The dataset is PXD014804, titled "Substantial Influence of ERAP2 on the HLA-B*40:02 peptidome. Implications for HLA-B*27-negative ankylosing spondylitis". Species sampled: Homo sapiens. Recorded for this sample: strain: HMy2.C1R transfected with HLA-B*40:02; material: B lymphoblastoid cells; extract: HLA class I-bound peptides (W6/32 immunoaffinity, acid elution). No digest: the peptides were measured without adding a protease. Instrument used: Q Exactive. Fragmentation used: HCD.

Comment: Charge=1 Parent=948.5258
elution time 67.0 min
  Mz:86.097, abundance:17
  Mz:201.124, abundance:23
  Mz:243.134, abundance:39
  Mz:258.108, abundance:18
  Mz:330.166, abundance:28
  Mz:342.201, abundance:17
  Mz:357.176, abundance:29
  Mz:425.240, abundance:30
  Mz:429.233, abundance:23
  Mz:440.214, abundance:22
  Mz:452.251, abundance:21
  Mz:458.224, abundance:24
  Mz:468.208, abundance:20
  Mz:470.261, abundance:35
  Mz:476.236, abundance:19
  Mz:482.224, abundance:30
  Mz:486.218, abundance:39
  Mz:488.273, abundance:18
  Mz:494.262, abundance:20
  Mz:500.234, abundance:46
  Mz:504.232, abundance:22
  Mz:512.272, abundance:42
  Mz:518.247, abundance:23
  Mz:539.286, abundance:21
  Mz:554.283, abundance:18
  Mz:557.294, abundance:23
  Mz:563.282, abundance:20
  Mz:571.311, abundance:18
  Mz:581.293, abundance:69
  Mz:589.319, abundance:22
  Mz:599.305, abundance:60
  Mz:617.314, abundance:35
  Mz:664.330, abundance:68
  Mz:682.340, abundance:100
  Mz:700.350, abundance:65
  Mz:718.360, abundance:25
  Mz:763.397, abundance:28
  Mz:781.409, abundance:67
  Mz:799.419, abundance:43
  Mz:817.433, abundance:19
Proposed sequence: LESSTVTVL (prob. 99%)
Modifications: none
Chemical formula: C41H73N9O16
Calculated mass: 947.5175 Da
Precursor mass error: +1.1 ppm
Intensity explained: 32%
Cleavages seen: 6 of 8
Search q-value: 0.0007
From protein: Protein SON (SON, P18583)
Protein positions: 1368-1376
Organism: Homo sapiens
Assigned peaks: b7-H2O = 700.350, b6-H2O = 599.305, b5-H2O = 500.234, b8-H2O = 799.419, b2 = 243.134, b6 = 617.314, b3 = 330.166, b7 = 718.360, b5 = 518.247, a6 = 589.319, b8 = 817.433, imm(L/I) = 86.097